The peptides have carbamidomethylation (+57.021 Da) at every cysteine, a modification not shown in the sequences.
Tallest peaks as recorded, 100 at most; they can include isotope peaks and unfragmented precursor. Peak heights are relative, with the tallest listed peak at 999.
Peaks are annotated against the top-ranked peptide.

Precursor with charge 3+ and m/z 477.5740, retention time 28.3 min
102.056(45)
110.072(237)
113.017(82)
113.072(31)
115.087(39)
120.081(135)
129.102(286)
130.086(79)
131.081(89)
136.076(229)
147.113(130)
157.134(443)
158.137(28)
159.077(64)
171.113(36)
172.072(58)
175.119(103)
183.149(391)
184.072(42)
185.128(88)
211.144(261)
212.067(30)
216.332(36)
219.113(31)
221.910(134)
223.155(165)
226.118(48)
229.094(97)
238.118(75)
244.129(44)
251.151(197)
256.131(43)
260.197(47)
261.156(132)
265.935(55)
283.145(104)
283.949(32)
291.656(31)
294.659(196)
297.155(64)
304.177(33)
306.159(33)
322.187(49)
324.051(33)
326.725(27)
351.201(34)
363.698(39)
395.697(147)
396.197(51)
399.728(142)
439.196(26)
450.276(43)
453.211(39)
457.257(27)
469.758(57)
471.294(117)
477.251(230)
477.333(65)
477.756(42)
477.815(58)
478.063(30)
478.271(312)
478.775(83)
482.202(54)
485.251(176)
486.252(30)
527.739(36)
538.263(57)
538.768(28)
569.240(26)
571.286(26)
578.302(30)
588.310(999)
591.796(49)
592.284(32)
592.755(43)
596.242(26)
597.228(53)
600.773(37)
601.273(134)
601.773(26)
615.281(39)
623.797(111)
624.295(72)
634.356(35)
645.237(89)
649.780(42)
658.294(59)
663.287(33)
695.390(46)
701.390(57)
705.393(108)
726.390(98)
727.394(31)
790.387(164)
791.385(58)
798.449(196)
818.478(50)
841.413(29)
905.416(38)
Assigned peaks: 147.113 [y1 +K], 578.302 [y4 +QM(+15.99)R], 790.387 [y6 +PD], 395.697 [y6++], 905.416 [y7 +D], 453.211 [y7++], 538.263 [y9++ +GL], 623.797 [y11++ +GN], 185.128 [b2 +AI], 129.102 [y1-H2O], 130.086 [y1-NH3], 726.390 [y6-CH4SO], 363.698 [y6-CH4SO++], 841.413 [y7-CH4SO], 591.796 [y11-CH4SO++], 615.281 [y11-NH3++], 157.134 [a2], 158.137 [a2 isotope], 396.197 [y6++ isotope], 538.768 [y9++ isotope], 624.295 [y11++ isotope], 727.394 [y6-CH4SO isotope], 791.385 [y6 isotope]
Candidate peptides:
1. AIGNGLDPDQM(+15.99)RK: very high
Mods: oxidation on M11; Formula: C58H99N19O21S; Theoretical neutral mass: 1429.6984 Da; Taxon: Ectocarpus siliculosus; Precursor neutral mass: 1429.700 Da
Probable co-eluting peptide: HLAYPINK [z=2] - 251.151 [b2], 261.156 [y2], 322.187 [b3], 471.294 [y4], 485.251 [b4], 634.356 [y5], 695.390 [b6], 705.393 [y6], 818.478 [y7]

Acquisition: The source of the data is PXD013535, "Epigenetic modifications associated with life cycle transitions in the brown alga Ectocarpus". Material from Ectocarpus siliculosus was analysed. Sample conditions: strain: Ec32; material: histones from isolated nuclei; extract: acid-extracted histones, SDS-PAGE gel band, protease digest. The proteins had been digested by trypsin. Acquired on Q Exactive HF-X with HCD.